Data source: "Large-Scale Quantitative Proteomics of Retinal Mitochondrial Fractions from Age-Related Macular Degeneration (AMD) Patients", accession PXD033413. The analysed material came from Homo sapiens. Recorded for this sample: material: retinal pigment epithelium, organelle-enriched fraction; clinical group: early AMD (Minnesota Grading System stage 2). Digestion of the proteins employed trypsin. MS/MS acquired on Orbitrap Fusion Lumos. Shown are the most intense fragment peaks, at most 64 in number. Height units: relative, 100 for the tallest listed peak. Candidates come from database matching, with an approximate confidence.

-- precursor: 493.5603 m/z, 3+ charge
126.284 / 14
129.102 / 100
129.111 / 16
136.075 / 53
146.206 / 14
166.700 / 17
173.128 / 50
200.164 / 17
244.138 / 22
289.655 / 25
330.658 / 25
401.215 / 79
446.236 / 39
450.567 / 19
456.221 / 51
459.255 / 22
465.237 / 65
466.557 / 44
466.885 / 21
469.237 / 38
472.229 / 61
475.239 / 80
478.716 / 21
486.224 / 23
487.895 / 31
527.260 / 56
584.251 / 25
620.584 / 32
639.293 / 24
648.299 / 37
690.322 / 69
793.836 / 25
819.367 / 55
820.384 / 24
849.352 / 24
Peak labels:
330.658 y5^2
244.138 b2 +SR
456.221 b4 +PD
527.260 b5 +A
690.322 b6 +Y
819.367 b7 +E
478.716 b8^2 +H
129.102 y1-18
459.255 y4-64
472.229 parent-64^3
487.895 parent-17^3
136.075 imm Y
First choice: SRPDAYEHTQM(ox)K (prob. 99%)
Calculated mass: 1477.6620 Da | Bond coverage: 6 of 11 | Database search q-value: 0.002 | From protein: B-cell receptor-associated protein 29 (BCAP29, Q9UHQ4) | Position in protein: 85-96 | Organism: Homo sapiens